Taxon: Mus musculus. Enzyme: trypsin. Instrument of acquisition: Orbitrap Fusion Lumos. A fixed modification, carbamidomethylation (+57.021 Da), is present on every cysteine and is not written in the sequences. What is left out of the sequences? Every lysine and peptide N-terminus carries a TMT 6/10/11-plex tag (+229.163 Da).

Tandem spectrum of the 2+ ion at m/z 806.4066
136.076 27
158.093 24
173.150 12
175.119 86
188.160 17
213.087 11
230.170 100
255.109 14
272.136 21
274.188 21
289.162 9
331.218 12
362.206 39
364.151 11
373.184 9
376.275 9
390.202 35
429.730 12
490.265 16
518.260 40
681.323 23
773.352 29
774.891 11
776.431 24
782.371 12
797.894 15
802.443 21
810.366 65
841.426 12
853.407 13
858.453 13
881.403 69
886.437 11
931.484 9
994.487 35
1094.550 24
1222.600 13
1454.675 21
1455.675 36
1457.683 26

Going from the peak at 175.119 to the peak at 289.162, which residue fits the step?
Observed 114.043, residue mass 114.043, matched to asparagine (N).

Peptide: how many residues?
11 amino acid residues.

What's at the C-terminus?
Arginine, symbol R.

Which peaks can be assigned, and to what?
175.119 (y1 +R), 289.162 (y2 +N), 802.443 (y7), 931.484 (y8 +E), 1094.550 (y9 +Y), 390.202 (b1 +C), 518.260 (b2 +Q), 681.323 (b3 +Y), 810.366 (b4 +E), 881.403 (b5 +A), 994.487 (b6 +L), 1222.600 (b8 +VE), 158.093 (y1-NH3), 272.136 (y2-NH3), 373.184 (y3-NH3), 362.206 (a1), 490.265 (a2), 782.371 (a4), 853.407 (a5), 797.894 (precursor-NH3 2+), 364.151 (int(YEA)), 136.076 (imm Y), 230.170 (tag ion)

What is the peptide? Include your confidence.
CQYEALVETNR (prob. 99%)